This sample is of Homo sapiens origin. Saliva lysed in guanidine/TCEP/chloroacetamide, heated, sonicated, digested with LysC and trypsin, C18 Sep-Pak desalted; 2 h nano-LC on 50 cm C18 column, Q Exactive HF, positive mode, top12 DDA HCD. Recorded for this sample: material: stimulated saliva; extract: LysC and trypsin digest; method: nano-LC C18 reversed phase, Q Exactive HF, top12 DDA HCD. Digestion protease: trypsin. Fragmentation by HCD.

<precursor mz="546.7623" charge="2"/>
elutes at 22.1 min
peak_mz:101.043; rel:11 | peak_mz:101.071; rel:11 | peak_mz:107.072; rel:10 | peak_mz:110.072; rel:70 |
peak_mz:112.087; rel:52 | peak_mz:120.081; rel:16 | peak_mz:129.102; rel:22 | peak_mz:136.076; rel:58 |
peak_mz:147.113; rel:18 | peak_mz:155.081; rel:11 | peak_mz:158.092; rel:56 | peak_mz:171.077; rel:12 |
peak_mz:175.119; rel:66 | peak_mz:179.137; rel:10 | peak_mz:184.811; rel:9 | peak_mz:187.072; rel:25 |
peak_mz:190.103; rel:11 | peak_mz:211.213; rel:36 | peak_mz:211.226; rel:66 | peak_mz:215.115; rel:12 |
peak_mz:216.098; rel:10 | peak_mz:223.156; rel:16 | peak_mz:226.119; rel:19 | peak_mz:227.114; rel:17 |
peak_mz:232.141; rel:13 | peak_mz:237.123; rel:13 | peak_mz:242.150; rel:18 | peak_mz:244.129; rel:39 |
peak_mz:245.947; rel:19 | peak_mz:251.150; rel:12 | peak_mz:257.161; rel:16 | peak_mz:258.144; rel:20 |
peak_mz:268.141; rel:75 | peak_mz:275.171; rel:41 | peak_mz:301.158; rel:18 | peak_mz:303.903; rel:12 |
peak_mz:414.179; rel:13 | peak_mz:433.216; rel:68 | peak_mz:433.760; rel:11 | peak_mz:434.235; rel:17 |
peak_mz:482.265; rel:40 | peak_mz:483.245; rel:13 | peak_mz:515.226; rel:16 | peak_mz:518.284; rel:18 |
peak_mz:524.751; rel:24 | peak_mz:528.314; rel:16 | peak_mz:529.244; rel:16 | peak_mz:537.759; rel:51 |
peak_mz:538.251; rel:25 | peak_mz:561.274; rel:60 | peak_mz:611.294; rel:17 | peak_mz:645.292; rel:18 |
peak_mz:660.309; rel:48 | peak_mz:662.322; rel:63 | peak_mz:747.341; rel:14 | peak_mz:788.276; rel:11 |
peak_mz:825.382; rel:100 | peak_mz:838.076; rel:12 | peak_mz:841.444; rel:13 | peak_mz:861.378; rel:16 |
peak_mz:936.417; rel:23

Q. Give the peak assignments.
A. immonium Q (101.071) | immonium R-NH3 (112.087) | immonium Y (136.076) | y1-NH3 (158.092) | y1 (175.119) | y2-NH3 (215.115) | int. QS (216.098) | y2 (232.141) | b2 (268.141) | b3-NH3 (414.179) | y4 (433.216) | b4-NH3 (515.226) | prec-H2O(2+) (537.759) | prec-NH3(2+) (538.251) | y5 (561.274) | y6-NH3 (645.292) | b5 (660.309) | y6 (662.322) | b6 (747.341) | y7 (825.382) | b7 (861.378)

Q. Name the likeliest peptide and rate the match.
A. [Gln->pyro-Glu]-QRYTQSNGR, high